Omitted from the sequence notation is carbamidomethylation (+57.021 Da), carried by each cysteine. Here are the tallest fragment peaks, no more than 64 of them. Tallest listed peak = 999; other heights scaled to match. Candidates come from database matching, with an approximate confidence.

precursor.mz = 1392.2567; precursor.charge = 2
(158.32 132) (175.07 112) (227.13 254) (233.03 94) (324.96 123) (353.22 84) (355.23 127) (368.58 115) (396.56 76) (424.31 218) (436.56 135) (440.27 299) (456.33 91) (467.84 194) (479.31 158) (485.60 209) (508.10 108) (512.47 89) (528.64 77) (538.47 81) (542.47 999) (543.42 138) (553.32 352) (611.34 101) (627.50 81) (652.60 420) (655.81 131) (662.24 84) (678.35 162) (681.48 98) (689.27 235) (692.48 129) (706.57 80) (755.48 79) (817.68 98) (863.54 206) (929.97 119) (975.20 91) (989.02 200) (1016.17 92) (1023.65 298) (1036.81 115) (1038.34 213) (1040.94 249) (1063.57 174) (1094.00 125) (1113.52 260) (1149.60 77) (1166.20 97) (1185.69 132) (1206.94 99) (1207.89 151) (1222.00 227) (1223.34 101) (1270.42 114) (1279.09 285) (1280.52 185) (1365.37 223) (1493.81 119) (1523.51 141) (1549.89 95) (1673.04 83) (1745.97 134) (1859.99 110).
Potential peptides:
1. IDPGAVVGPGAEIGSGTVLGPNAVIGPNVR (90%)
Modified residues: none | Molecular formula: C122H203N35O39 | Theoretical neutral mass: 2782.4977 Da | Precursor error: +0.4 ppm | Cleavages seen: 10 of 29 | Species: Methylorubrum extorquens | Measured neutral mass: 2782.499 Da | Order taken from the database: I1-V6, P9-G10, A11-E12, I13-V18, L19-G20, P21-I25, P27-V29
Peak labels:
y_5 542.47
b_7 652.60
b_6 553.32
y_22^2+ 1038.34
y_4 485.60
b_10 863.54
b_12 1063.57
y_5 iso1 543.42
a_4 355.23
y_10 1036.81
y_1 175.07
y_12 1206.94
a_8 681.48
a_18 1549.89
b_19-18 1673.04

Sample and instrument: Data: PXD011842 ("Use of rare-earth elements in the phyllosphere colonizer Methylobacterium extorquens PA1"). The sample under study is from Methylorubrum extorquens PA1. Experimental condition: strain: PA1; material: bacterial cells. Protease for the digest: trypsin. Acquired on Orbitrap Fusion with HCD. MS2 resolution: low (0.5 m/z tolerance).